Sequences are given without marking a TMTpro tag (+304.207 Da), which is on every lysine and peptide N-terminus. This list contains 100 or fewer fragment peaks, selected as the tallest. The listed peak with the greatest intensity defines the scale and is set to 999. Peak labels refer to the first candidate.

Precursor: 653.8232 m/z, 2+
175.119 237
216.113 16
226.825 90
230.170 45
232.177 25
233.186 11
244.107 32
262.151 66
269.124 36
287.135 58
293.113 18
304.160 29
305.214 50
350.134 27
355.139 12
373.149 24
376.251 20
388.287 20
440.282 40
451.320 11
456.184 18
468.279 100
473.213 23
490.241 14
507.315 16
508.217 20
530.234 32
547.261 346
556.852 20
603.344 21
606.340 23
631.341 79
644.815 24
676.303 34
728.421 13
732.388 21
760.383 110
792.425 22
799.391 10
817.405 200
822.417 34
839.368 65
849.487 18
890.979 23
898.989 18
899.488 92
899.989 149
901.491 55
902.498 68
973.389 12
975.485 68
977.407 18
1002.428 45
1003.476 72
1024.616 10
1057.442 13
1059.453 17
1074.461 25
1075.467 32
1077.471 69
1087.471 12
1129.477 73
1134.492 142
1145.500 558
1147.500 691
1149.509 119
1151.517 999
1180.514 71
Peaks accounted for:
mz,ion
175.119,y1 +R
304.160,y2 +E
490.241,y3 +W
547.261,y4 +G
676.303,y5 +E
839.368,y6 +Y
468.279,b1 +Y
631.341,b2 +Y
760.383,b3 +E
817.405,b4 +G
1003.476,b5 +W
287.135,y2-17
473.213,y3-17
530.234,y4-17
799.391,b4-18
440.282,a1
603.344,a2
732.388,a3
975.485,a5
644.815,precursor-18^2+
350.134,internal YEG
355.139,internal EGW-18
373.149,internal EGW
305.214,intact tag
Putative peptide: YYEGWER (confidence 0.99)
Chemical formula: C55[13C]7H84N12[15N]2O17; Calculated mass: 1305.6314 Da; Mass error: +0.3 ppm; Share of listed intensity explained: 30%; Bonds covered: 6 of 6

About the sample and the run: The proteins underwent trypsin digestion. What were the spectra measured on? Orbitrap Fusion Lumos.